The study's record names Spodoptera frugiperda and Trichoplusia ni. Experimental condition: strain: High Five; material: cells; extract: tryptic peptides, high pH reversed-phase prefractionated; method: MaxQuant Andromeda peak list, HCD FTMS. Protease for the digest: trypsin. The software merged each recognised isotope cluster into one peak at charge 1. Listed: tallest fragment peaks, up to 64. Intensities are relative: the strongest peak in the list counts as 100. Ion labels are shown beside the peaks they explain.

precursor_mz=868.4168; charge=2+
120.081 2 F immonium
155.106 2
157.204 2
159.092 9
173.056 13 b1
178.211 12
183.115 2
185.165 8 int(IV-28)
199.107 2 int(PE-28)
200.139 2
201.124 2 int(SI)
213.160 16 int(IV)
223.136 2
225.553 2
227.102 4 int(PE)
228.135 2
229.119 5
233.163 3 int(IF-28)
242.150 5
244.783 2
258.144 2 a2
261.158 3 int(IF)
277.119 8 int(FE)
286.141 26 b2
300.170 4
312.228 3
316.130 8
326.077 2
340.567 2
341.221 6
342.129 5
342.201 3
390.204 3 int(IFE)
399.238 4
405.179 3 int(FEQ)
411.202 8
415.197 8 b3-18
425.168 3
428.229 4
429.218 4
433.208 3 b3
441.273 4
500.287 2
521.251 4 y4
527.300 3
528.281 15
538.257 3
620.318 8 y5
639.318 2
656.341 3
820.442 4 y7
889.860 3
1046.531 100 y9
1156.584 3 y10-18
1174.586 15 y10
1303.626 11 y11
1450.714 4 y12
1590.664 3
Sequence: (carb)-EIFEQPESIVNTMR (0.90)
PTMs: carbamylation on the N-terminus
Molecular formula: C74H118N20O26S
Calculated monoisotopic mass: 1734.8247 Da
Mass error: -3.2 ppm
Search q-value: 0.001
Residues the ladder does not order: P6-E7, S8-I9, N11-R14